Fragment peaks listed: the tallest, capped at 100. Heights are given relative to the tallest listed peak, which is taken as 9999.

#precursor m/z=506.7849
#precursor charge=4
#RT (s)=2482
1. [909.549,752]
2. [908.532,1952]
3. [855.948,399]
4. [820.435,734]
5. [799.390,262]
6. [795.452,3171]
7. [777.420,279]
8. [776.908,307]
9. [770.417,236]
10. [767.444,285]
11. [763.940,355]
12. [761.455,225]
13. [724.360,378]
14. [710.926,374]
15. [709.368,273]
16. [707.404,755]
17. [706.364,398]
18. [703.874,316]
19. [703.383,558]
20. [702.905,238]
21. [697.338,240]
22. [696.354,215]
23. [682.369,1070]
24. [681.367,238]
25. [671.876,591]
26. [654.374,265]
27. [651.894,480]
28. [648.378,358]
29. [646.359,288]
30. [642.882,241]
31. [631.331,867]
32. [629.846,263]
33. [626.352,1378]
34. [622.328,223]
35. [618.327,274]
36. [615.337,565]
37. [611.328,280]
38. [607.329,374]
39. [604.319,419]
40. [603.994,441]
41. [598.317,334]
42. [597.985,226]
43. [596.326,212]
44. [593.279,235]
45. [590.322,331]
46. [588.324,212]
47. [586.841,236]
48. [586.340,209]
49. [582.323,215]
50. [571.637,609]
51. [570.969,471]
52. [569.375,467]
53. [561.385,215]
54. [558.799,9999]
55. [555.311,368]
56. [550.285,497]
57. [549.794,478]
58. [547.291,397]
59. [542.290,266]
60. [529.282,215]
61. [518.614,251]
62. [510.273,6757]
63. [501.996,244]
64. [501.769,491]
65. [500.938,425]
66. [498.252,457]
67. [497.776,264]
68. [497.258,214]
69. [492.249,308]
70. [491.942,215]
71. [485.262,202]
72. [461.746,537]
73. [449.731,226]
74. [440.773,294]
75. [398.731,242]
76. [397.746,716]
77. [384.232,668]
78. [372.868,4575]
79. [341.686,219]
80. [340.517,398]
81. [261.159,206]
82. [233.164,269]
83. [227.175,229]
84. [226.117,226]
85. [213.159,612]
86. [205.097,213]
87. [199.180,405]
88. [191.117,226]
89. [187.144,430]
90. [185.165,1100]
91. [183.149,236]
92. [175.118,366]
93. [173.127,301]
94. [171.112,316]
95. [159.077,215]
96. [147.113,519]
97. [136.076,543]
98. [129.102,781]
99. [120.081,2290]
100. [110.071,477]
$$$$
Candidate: FGGVHLALLPPGNYSARVR - 99%
Monoisotopic mass: 2023.1116 Da; Precursor mass error: -0.5 ppm; Intensity explained: 60%; Measured neutral mass: 2023.110 Da
Ions assigned:
175.118,y1
461.746,y8²⁺
510.273,y9²⁺
340.517,y9³⁺
558.799,y10²⁺
372.868,y10³⁺
615.337,y11²⁺
671.876,y12²⁺
707.404,y13²⁺
763.940,y14²⁺
555.311,y15³⁺
626.352,y18³⁺
205.097,b2
498.252,b5
611.328,b6
682.369,b7
341.686,b7²⁺
795.452,b8
908.532,b9
549.794,y10-H2O²⁺
550.285,y10-NH3²⁺
654.374,a7
159.077,internal-SA
199.180,internal-LL-CO
227.175,internal-LL
110.071,imm. H
120.081,imm. F
136.076,imm. Y

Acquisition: Conditions of this sample: run type: standard. How were the ions fragmented? By HCD. The sample consists of synthetic peptides.